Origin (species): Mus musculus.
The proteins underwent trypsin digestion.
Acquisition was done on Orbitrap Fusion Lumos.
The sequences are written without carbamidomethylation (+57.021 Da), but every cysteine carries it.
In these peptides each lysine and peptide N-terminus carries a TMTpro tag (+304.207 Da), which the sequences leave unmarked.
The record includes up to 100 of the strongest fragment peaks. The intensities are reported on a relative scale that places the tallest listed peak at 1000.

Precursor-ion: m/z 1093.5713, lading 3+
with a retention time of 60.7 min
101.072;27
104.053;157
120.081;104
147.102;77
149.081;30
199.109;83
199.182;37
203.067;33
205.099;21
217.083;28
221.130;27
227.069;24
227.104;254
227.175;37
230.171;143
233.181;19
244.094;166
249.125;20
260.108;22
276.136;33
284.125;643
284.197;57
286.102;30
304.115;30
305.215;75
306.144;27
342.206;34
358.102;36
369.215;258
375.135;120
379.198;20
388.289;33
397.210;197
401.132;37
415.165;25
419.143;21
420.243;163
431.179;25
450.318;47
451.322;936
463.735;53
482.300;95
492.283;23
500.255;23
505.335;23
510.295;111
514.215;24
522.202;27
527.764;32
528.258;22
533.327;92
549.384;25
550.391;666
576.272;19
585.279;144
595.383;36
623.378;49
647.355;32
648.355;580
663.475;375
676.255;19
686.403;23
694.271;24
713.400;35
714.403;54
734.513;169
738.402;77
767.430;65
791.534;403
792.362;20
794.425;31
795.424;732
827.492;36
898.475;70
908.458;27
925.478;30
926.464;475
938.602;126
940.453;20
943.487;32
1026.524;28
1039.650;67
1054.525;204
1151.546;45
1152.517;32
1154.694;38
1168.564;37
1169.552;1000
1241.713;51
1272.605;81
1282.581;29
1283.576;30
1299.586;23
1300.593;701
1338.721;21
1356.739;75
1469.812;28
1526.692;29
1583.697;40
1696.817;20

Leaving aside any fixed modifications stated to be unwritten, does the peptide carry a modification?
No, nothing to report.

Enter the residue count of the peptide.
Residue count: 24.

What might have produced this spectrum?
DLDFMQDMPEGLLLDSDTFGALVK, 0.99

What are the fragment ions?
101.072 imm(Q); 104.053 imm(M); 120.081 imm(F); 199.109 internal-PE-CO; 199.182 internal-LL-CO; 203.067 internal-DS; 205.099 internal-FG; 217.083 internal-DT; 221.130 internal-TF-CO; 227.104 internal-PE; 227.175 internal-LL; 244.094 internal-QD; 249.125 internal-TF; 260.108 internal-MQ; 276.136 internal-FGA; 284.125 internal-PEG; 284.197 internal-GLL; 286.102 internal-SDT-H2O; 304.115 internal-SDT; 305.215 tag ion; 306.144 internal-TFG; 342.206 internal-LLD; 375.135 internal-MQD; 397.210 internal-PEGL; 415.165 internal-MPEG; 419.143 internal-DSDT; 420.243 b1; 431.179 internal-LDSD; 451.322 y1; 505.335 a2; 510.295 internal-PEGLL; 522.202 internal-DFMQ; 533.327 b2; 550.391 y2; 623.378 internal-PEGLLL; 648.355 b3; 663.475 y3; 734.513 y4; 767.430 a4; 791.534 y5; 795.424 b4; 898.475 a5; 908.458 b5-H2O; 926.464 b5; 938.602 y6; 1026.524 a6; 1039.650 y7; 1054.525 b6; 1151.546 b7-H2O; 1152.517 b7-NH3; 1169.552 b7; 1241.713 y9; 1272.605 a8; 1282.581 b8-H2O; 1283.576 b8-NH3; 1300.593 b8; 1338.721 y10-H2O; 1356.739 y10; 1469.812 y11; 1526.692 b10; 1583.697 b11

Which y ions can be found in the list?
y1, y2, y3, y4, y5, y6, y7, y9, y10 and y11.